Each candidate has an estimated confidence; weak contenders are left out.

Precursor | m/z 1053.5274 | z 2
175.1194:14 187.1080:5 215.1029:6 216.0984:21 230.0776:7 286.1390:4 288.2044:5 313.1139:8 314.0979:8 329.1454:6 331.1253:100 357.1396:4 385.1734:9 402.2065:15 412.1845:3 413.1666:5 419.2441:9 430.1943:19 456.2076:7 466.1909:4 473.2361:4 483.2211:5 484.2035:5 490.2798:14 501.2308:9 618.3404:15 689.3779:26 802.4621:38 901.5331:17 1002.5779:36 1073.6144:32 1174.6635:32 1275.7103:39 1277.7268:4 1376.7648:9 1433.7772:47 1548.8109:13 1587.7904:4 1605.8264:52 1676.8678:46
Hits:
#1 TNDVAGDGTTTATVLAQAMIR (almost certain, 99%)
PTMs: none; Molecular formula: C86H148N26O33S; Theoretical neutral mass: 2105.0423 Da; Precursor mass error: -1.0 ppm; Explained intensity: 93%; Backbone bonds with an ion: 19 of 20; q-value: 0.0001; Protein match: Chaperonin GroEL (groEL, P28598); Location: 80-100; Taxon: Bacillus subtilis
Labelled peaks:
- 175.1194: y(1)
- 288.2044: y(2)
- 419.2441: y(3)
- 490.2798: y(4)
- 618.3404: y(5)
- 689.3779: y(6)
- 802.4621: y(7)
- 901.5331: y(8)
- 1002.5779: y(9)
- 1073.6144: y(10)
- 1174.6635: y(11)
- 1275.7103: y(12)
- 1376.7648: y(13)
- 1433.7772: y(14)
- 1548.8109: y(15)
- 1605.8264: y(16)
- 1676.8678: y(17)
- 216.0984: b(2)
- 331.1253: b(3)
- 430.1943: b(4)
- 501.2308: b(5)
- 313.1139: b(3)-H2O
- 314.0979: b(3)-NH3
- 412.1845: b(4)-H2O
- 413.1666: b(4)-NH3
- 483.2211: b(5)-H2O
- 484.2035: b(5)-NH3
- 473.2361: a(5)
- 187.1080: int DV-CO
- 215.1029: int DV
- 230.0776: int ND
- 286.1390: int DVA
- 329.1454: int NDV

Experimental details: This sample is of Bacillus subtilis subsp. subtilis str. 168 origin. Experimental condition: strain: 168. Digestion protease: trypsin. Source instrument: Q Exactive.